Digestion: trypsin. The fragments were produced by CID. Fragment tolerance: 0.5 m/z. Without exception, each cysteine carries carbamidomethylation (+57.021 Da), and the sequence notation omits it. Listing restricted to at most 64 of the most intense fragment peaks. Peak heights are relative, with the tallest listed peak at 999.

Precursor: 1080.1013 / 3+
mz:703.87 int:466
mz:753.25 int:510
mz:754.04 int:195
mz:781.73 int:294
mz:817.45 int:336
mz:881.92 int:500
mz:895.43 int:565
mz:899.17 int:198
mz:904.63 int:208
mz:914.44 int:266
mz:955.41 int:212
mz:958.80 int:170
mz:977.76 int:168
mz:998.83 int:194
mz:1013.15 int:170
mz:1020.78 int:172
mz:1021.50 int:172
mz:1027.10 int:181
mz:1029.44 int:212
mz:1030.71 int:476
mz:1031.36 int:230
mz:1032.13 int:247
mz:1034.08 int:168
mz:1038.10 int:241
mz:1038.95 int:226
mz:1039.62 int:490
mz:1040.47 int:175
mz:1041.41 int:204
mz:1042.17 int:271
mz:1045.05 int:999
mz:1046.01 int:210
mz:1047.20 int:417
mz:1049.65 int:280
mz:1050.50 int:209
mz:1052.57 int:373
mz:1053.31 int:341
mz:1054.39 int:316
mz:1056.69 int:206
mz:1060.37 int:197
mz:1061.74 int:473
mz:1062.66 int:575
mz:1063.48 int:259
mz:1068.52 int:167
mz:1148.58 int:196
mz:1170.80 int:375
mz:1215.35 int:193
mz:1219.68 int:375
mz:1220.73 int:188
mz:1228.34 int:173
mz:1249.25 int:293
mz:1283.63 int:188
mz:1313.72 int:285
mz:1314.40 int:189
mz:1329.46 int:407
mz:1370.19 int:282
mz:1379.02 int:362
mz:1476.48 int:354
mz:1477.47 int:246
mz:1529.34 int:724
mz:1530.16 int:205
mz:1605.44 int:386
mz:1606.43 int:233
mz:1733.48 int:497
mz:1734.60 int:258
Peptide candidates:
  EDLAALEKDYEEVGAEFDEGEDGDEGDEY | almost certain
Mass error: +0.8 ppm
Matched intensity: 40%
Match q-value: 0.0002
Annotation: y8 899.17 | y12 1329.46 | y13 1476.48 | y14 1605.44 | y16 1733.48 | y22++ 1249.25 | y23++ 1313.72 | b10 1148.58 | b12++ 703.87 | b13++ 753.25 | b14++ 781.73 | b15++ 817.45 | b16++ 881.92 | b17++ 955.41 | b18++ 1013.15 | b21++ 1170.80 | b22++ 1228.34 | b24++ 1314.40 | b25++ 1379.02 | b28++ 1529.34 | b19-H2O++ 1068.52 | y13 isotope 1477.47 | y14 isotope 1606.43 | y16 isotope 1734.60